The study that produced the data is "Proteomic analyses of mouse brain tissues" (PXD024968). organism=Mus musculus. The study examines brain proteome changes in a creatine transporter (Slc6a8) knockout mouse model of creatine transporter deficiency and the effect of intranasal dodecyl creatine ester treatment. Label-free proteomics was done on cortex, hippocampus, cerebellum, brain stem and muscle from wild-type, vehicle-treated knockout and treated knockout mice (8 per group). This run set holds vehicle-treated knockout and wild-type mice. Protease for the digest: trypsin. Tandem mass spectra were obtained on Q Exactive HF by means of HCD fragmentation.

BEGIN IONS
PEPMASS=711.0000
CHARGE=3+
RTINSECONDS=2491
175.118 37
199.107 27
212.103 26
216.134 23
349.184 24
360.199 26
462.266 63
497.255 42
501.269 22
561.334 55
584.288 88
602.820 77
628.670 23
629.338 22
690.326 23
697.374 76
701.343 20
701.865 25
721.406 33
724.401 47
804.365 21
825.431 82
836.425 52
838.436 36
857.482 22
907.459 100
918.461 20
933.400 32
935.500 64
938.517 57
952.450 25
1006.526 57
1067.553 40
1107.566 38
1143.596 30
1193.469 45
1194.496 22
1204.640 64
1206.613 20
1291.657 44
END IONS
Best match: KM[+15.9949]EGDLNEMEIQLSHANR
How sure: 0.98
Molecular formula: C86H143N27O32S2
Precursor mass error: -2.4 ppm
Matched intensity: 36%
Cleavages seen: 11 of 17
Residues the ladder does not order: K1-L6, A16-N17
Fragment annotation:
m/z 584.288: y5
m/z 825.431: y7
m/z 697.374: y6
m/z 938.517: y8
m/z 1193.469: b10
m/z 497.255: y4
m/z 1067.553: y9
m/z 175.118: y1
m/z 933.400: b8
m/z 360.199: y3
m/z 349.184: y6++
m/z 690.326: b6
m/z 804.365: b7